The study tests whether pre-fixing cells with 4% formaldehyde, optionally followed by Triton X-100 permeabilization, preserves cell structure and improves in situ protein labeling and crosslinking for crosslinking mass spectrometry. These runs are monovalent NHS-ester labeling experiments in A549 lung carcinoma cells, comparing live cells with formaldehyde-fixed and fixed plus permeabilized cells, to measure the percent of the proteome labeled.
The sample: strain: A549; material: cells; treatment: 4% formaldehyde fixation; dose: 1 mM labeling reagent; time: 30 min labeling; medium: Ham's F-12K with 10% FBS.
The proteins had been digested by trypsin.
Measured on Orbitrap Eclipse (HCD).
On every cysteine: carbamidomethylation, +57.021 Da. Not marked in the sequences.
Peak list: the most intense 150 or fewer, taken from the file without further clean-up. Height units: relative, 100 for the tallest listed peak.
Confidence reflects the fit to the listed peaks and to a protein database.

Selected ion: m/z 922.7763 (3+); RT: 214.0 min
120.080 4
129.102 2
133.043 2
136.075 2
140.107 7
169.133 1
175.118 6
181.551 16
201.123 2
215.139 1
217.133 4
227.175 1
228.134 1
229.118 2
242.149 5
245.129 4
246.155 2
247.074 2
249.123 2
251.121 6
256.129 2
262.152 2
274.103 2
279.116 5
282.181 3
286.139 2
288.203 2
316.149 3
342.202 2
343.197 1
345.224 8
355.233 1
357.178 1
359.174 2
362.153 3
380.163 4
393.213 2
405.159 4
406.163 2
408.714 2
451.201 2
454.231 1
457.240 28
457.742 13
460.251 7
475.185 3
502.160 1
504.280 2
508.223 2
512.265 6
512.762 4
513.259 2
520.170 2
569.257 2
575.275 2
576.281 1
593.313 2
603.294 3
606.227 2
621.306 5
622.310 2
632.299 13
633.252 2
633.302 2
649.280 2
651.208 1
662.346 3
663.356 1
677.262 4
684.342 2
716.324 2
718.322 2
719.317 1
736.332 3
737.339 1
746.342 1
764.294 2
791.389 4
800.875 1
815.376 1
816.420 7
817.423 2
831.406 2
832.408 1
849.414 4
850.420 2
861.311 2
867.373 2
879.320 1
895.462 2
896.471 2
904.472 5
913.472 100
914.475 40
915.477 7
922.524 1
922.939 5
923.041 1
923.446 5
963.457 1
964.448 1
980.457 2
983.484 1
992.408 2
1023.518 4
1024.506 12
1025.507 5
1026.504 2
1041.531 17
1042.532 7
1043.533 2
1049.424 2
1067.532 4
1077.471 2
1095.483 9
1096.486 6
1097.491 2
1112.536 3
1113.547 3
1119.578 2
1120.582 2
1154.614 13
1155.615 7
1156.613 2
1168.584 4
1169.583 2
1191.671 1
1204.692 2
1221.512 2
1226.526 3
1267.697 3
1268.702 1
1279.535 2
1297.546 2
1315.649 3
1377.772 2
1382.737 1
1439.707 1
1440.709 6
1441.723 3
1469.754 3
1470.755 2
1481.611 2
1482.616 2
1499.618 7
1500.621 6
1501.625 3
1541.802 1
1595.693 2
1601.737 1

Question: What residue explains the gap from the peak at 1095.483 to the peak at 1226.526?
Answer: The observed gap, 131.043, agrees with the residue mass of methionine (M), 131.040.

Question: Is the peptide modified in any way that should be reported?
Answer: Yes. Modification list: propionylation on K19.

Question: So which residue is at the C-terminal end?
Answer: R = arginine.

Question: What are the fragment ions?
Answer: 120.080 imm(F), 175.118 y1, 201.123 internal-ID-CO, 227.175 internal-IL, 229.118 internal-ID, 242.149 internal-LQ, 246.155 y2, 247.074 internal-MD, 249.123 internal-FT, 251.121 a2, 274.103 internal-ASD, 279.116 b2, 282.181 internal-PK[Propionyl], 286.139 internal-GID, 316.149 internal-SDI, 342.202 internal-IDL, 343.197 internal-TAGI, 345.224 y3, 355.233 internal-ILQ, 357.178 internal-K[Propionyl]GD, 362.153 b3-H2O, 380.163 b3, 408.714 y7 2+, 451.201 b4, 454.231 internal-PK[Propionyl]GD, 457.240 y8 2+, 457.742 y8 2+ isotope, 460.251 y4, 475.185 internal-DLMD, 508.223 b5, 512.265 y9-H2O 2+, 512.762 y9-H2O 2+ isotope, 513.259 y9-H2O 2+ 2nd isotope, 569.257 internal-PK[Propionyl]GDD, 575.275 y5, 576.281 y5 isotope, 593.313 a6, 603.294 b6-H2O, 621.306 b6, 622.310 b6 isotope, 632.299 y6, 633.302 y6 isotope, 718.322 b7-H2O, 736.332 b7, 737.339 b7 isotope, 816.420 y7, 817.423 y7 isotope, 831.406 b8-H2O, 832.408 b8-H2O isotope, 849.414 b8, 850.420 b8 isotope, 895.462 y8-H2O, 913.472 y8, 914.475 y8 isotope, 915.477 y8 2nd isotope, 980.457 b9, 1023.518 y9-H2O, 1024.506 y9-NH3, 1025.507 y9-NH3 isotope, 1026.504 y9-NH3 2nd isotope, 1041.531 y9, 1042.532 y9 isotope, 1043.533 y9 2nd isotope, 1077.471 b10-H2O, 1095.483 b10, 1096.486 b10 isotope, 1097.491 b10 2nd isotope, 1154.614 y10, 1155.615 y10 isotope, 1156.613 y10 2nd isotope, 1226.526 b11, 1267.697 y11, 1268.702 y11 isotope, 1382.737 y12, 1469.754 y13, 1470.755 y13 isotope, 1481.611 b14-H2O, 1482.616 b14-H2O isotope, 1499.618 b14, 1500.621 b14 isotope, 1501.625 b14 2nd isotope

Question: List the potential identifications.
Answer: MFTAGIDLMDMASDILQPK[Propionyl]GDDVAR, 0.90

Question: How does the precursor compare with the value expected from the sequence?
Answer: m/z calculated: 922.7764. Resulting error: -0.1 ppm.